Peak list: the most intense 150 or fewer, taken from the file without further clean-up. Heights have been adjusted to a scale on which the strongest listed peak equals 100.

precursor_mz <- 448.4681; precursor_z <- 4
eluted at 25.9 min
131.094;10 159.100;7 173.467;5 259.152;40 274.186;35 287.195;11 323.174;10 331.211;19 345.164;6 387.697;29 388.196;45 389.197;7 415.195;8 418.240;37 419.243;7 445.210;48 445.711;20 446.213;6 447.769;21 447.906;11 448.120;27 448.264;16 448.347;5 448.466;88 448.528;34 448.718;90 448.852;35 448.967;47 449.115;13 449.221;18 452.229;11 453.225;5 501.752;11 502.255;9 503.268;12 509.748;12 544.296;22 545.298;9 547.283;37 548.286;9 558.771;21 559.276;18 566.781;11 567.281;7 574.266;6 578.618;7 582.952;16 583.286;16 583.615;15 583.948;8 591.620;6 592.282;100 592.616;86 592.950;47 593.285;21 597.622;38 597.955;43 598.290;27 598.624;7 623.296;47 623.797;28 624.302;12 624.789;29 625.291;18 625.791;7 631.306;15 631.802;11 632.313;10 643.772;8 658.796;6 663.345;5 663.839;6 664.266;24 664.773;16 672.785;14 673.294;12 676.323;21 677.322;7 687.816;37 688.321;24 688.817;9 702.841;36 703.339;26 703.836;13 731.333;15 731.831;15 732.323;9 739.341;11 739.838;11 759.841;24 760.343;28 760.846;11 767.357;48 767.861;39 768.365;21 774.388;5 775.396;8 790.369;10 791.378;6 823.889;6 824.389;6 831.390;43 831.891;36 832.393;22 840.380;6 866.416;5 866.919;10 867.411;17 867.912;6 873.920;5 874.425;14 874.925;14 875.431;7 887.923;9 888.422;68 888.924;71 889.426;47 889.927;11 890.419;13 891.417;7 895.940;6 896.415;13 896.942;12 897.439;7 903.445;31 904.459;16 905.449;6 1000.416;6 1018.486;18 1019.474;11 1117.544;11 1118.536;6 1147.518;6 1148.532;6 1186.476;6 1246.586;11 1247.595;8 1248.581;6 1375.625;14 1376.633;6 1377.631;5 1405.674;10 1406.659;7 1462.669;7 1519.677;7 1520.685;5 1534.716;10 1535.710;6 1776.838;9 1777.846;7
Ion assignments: z1 131.094 | z2 259.152 | c2 274.186 | z5²⁺ 323.174 | c3 331.211 | z6²⁺ 387.697 | z3 388.196 | z3+i 389.197 | c4 418.240 | c4+i 419.243 | z7²⁺ 445.210 | z7²⁺+i 445.711 | z7²⁺+2i 446.213 | parent⁴⁺ 448.466 | parent⁴⁺+i 448.718 | parent⁴⁺+2i 448.967 | parent⁴⁺+3i 449.221 | c8²⁺ 452.229 | z8²⁺ 501.752 | z8²⁺+i 502.255 | c9²⁺ 509.748 | z4 544.296 | z4+i 545.298 | c5 547.283 | c5+i 548.286 | z9²⁺ 558.771 | z9²⁺+i 559.276 | c10²⁺ 574.266 | parent³⁺ 597.622 | parent³⁺+i 597.955 | parent³⁺+2i 598.290 | parent³⁺+3i 598.624 | z10²⁺ 623.296 | z10²⁺+i 623.797 | z10²⁺+2i 624.302 | c11²⁺ 624.789 | c11²⁺+i 625.291 | c11²⁺+2i 625.791 | c6 676.323 | c6+i 677.322 | z11²⁺ 687.816 | z11²⁺+i 688.321 | z11²⁺+2i 688.817 | c12²⁺ 702.841 | c12²⁺+i 703.339 | c12²⁺+2i 703.836 | z12²⁺ 731.333 | z12²⁺+i 731.831 | z13²⁺ 759.841 | z13²⁺+i 760.343 | z13²⁺+2i 760.846 | c13²⁺ 767.357 | c13²⁺+i 767.861 | c13²⁺+2i 768.365 | z6 774.388 | z6+H 775.396 | c7 790.369 | c7+i 791.378 | z14²⁺ 823.889 | z14²⁺+i 824.389 | c14²⁺ 831.390 | c14²⁺+i 831.891 | c14²⁺+2i 832.393 | z7+H 890.419 | z7+H+i 891.417 | c8 903.445 | c9 1018.486 | z9+H 1117.544 | c10 1147.518 | z10+H 1246.586 | z10+H+i 1247.595 | c11 1248.581 | z11+H 1375.625 | z11+H+i 1376.633 | z11+H+2i 1377.631 | z12+H 1462.669 | z13+H 1519.677 | z13+H+i 1520.685
Top candidate: QKGSEENLDETREQK
Reliability: 99%
Lower-ranked matches: none
Mods: none | Precursor error: -0.5 ppm | Share of listed intensity explained: 59% | Bond coverage: 14 of 14 | Source protein: Alpha-adducin (Add1, Q9QYC0) | Location: 583-597

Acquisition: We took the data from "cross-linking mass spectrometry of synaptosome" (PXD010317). Organism(s): Mus musculus. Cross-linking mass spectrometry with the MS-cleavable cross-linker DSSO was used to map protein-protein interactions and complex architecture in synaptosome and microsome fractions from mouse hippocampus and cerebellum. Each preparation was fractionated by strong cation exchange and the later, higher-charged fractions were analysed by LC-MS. Conditions of this sample: run type: fraction series; strain: C57BL/6; material: hippocampus; extract: synaptosome fraction; treatment: DSSO cross-linking; fraction: SCX fraction 19. The proteins were cleaved with trypsin. The spectra come from LTQ Orbitrap Elite, and fragmentation was by ETD.